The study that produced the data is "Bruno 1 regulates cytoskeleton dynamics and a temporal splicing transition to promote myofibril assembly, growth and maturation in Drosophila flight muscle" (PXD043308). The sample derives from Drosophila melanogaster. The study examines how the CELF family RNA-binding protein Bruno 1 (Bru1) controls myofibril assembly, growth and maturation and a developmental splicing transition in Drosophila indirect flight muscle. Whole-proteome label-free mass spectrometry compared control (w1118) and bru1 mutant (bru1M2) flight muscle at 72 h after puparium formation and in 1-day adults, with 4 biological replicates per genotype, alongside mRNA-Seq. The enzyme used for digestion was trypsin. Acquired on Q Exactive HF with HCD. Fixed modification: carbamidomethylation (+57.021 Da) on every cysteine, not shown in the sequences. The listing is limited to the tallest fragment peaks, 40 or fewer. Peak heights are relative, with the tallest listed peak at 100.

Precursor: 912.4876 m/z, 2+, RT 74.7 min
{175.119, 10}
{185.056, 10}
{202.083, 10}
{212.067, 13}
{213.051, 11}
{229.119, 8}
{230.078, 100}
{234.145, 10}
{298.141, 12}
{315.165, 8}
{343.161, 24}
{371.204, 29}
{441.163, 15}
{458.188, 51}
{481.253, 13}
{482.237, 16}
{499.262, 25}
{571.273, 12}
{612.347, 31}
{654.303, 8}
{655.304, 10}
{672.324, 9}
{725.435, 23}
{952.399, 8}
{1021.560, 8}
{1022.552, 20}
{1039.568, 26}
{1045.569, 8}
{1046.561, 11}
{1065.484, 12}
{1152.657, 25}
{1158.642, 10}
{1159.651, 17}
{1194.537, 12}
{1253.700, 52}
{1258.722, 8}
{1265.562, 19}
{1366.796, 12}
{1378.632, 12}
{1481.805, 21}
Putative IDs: {"DNIDITLQWLIQHSK": "very high, 99%"}
PTMs: none; Precursor mass error: +1.6 ppm; Backbone bonds with an ion: 11 of 14; Source protein: ADP-ribosylation factor-like protein 8 (Arl8, Q9VHV5); Location: 168-182; Precursor neutral mass: 1822.961 Da; Order taken from the database: D1-N2, Q8-W9, S14-K15
Identified fragments: 202.083: a2+, 212.067: b2-H2O+, 213.051: b2-NH3+, 229.119: int(ID), 230.078: b2+, 234.145: y2+, 315.165: a3+, 343.161: b3+, 371.204: y3+, 441.163: b4-NH3+, 458.188: b4+, 481.253: y4-H2O+, 482.237: y4-NH3+, 499.262: y4+, 571.273: b5+, 612.347: y5+, 654.303: b6-H2O+, 672.324: b6+, 725.435: y6+, 1021.560: y8-H2O+, 1039.568: y8+, 1152.657: y9+, 1253.700: y10+, 1366.796: y11+, 1481.805: y12+